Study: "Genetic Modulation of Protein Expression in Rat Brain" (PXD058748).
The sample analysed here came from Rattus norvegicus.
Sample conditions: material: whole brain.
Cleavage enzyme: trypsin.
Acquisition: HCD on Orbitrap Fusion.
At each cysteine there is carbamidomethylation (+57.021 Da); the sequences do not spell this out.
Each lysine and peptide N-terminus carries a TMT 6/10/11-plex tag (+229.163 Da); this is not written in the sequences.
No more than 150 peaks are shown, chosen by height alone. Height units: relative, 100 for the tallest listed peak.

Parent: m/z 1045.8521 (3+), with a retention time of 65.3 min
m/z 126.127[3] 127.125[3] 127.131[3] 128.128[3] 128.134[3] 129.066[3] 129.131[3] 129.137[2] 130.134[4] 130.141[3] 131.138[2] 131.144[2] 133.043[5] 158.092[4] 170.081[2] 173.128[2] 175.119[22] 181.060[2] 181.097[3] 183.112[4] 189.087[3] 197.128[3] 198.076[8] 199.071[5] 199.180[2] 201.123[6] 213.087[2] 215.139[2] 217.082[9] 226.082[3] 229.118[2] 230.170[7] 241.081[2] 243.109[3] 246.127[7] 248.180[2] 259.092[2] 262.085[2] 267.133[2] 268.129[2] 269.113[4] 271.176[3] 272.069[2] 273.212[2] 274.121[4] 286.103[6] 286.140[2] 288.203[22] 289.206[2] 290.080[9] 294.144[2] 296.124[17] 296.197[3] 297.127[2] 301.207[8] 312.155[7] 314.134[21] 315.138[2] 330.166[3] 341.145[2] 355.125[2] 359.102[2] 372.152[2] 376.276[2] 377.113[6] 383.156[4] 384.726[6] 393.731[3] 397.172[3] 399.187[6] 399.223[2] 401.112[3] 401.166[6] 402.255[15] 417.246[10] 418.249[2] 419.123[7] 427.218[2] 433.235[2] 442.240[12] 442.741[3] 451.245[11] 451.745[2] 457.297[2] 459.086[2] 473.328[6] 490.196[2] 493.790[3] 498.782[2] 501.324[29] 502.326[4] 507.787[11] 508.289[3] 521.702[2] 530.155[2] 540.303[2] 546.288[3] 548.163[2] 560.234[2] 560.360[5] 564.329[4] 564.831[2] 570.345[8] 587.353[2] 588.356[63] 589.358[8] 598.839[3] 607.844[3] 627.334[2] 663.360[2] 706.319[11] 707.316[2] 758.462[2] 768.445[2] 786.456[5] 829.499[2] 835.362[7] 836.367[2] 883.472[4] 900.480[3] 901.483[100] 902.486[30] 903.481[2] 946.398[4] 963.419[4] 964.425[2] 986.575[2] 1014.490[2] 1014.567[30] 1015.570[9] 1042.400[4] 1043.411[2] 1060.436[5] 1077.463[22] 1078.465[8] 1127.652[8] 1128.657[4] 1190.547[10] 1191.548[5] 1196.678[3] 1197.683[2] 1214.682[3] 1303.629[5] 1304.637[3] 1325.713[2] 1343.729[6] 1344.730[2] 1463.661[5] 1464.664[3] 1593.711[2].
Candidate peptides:
#1 ATVSPTDILSEISECLINQECEEIR | secure, 99%
Modified residues: only the fixed ones; Theoretical neutral mass: 3134.5314 Da; Precursor mass error: +1.0 ppm; Explained intensity: 81%; Bonds covered: 21 of 24; Stretches of unproven order: P5-T6, I12-E14
Peak labels: {"175.119": "y1", "288.203": "y2", "417.246": "y3", "546.288": "y4", "706.319": "y5", "835.362": "y6", "963.419": "y7", "1077.463": "y8", "1190.547": "y9", "1303.629": "y10", "1463.661": "y11", "301.207": "b1", "402.255": "b2", "501.324": "b3", "588.356": "b4", "786.456": "b6", "901.483": "b7", "1014.567": "b8", "1127.652": "b9", "1214.682": "b10", "1343.729": "b11", "158.092": "y1-NH3", "271.176": "y2-NH3", "946.398": "y7-NH3", "1060.436": "y8-NH3", "570.345": "b4-H2O", "768.445": "b6-H2O", "883.472": "b7-H2O", "1196.678": "b10-H2O", "1325.713": "b11-H2O", "273.212": "a1", "473.328": "a3", "560.360": "a4", "758.462": "a6", "986.575": "a8", "173.128": "int(TV-CO)", "183.112": "int(TV-H2O)", "189.087": "int(TD-CO)", "199.071": "int(TD-H2O)", "201.123": "int(TV)", "217.082": "int(TD)", "229.118": "int(DI)", "241.081": "int(EE-H2O)", "243.109": "int(NQ)", "246.127": "int(CL-CO)", "259.092": "int(EE)", "262.085": "int(EC-CO)", "268.129": "int(SPT-H2O)", "272.069": "int(EC-H2O)", "274.121": "int(CL)", "286.140": "int(SPT)", "290.080": "int(EC)", "296.124": "int(PTD-H2O)", "312.155": "int(TDI-H2O)", "314.134": "int(PTD)", "330.166": "int(TDI)", "359.102": "int(SEC-H2O)", "372.152": "int(NQE)", "377.113": "int(SEC)", "401.112": "int(ECE-H2O)", "401.166": "int(SPTD)", "419.123": "int(ECE)", "427.218": "int(PTDI)", "490.196": "int(ISEC)", "540.303": "int(PTDIL)", "548.163": "int(ECEE)", "627.334": "int(PTDILS)", "133.043": "Imm-C(cam)", "230.170": "intact tag", "126.127": "reporter ion", "127.125": "reporter ion", "127.131": "reporter ion", "128.128": "reporter ion", "128.134": "reporter ion", "129.131": "reporter ion", "129.137": "reporter ion", "130.134": "reporter ion", "130.141": "reporter ion", "131.138": "reporter ion", "131.144": "reporter ion", "289.206": "y2 M+1", "297.127": "int(PTD-H2O) M+1", "315.138": "int(PTD) M+1", "418.249": "y3 M+1", "502.326": "b3 M+1", "589.358": "b4 M+1", "707.316": "y5 M+1", "836.367": "y6 M+1", "902.486": "b7 M+1", "964.425": "y7 M+1", "1015.570": "b8 M+1", "1078.465": "y8 M+1", "1128.657": "b9 M+1", "1191.548": "y9 M+1", "1197.683": "b10-H2O M+1", "1304.637": "y10 M+1", "1344.730": "b11 M+1", "1464.664": "y11 M+1"}